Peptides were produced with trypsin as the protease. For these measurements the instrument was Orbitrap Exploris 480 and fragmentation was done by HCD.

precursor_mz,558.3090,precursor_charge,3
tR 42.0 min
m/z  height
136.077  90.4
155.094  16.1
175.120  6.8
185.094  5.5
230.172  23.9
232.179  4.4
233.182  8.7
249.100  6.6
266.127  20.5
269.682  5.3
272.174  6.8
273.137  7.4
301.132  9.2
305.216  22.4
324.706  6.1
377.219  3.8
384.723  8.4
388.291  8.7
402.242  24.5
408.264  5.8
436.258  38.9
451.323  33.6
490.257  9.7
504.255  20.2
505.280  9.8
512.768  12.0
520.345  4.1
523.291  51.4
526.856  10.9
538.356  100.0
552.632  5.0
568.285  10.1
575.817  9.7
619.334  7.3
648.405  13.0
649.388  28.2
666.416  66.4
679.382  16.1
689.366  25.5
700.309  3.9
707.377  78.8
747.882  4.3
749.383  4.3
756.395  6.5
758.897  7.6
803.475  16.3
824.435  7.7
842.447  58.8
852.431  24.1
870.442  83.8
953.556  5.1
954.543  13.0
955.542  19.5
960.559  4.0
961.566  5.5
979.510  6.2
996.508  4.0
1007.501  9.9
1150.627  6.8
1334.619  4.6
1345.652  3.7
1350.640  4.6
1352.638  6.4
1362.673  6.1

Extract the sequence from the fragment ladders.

Since the precursor at m/z 558.3090 has charge 3+, its neutral mass is 1671.905 Da.

The y series goes from the C-terminus, and its starting value is water plus a proton (19.018):
y1 451.323: +432.305 = K(+304.21)
y2 538.356: +87.033 = S
y3 666.416: +128.060 = Q
y4 803.475: +137.059 = H
y(n) 1150.627: +347.152 = residues left unassigned
From: last y ion; to: whole peptide (MH+); difference: 522.29 = tentatively A + M(+15.99), or M + S, after taking off the terminal +304.21, order unknown

The b ions, taken from the N-terminus, build up from a proton (1.007):
b1 436.258: +435.251 = M with the terminal +304.21
b2 523.291: +87.033 = S
b4 707.377: +184.086 = tentatively P + S, order unknown
b5 870.442: +163.065 = Y
b6 1007.501: +137.059 = H
Step from the last b ion to MH+ less water: 647.40 = residues left unassigned

Putting the steps together: [TMTpro]-MS(184.086 Da)YHQSK[TMTpro]. This is not a full sequence.

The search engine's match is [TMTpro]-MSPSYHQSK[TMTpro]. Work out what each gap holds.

184.086 Da is PS, whose residues add up to 184.085.
Total: 1671.890 Da calculated, 1671.905 Da from the precursor.

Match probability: 0.99
Fragment assignments: {"136.077": "imm Y", "185.094": "internal SP", "266.127": "internal HQ", "269.682": "y2++", "273.137": "internal YH-CO", "301.132": "internal YH", "305.216": "cleaved tag", "324.706": "y3-H2O++", "402.242": "y4++", "408.264": "a1", "436.258": "b1", "451.323": "y1", "504.255": "b6++", "505.280": "b2-H2O", "520.345": "y2-H2O", "523.291": "b2", "538.356": "y2", "552.632": "p-NH3+++", "568.285": "b7++", "575.817": "y7++", "619.334": "y8++", "648.405": "y3-H2O", "649.388": "y3-NH3", "666.416": "y3", "679.382": "a4", "689.366": "b4-H2O", "700.309": "internal PSYHQS", "707.377": "b4", "803.475": "y4", "842.447": "a5", "852.431": "b5-H2O", "870.442": "b5", "979.510": "a6", "1007.501": "b6", "1150.627": "y7"}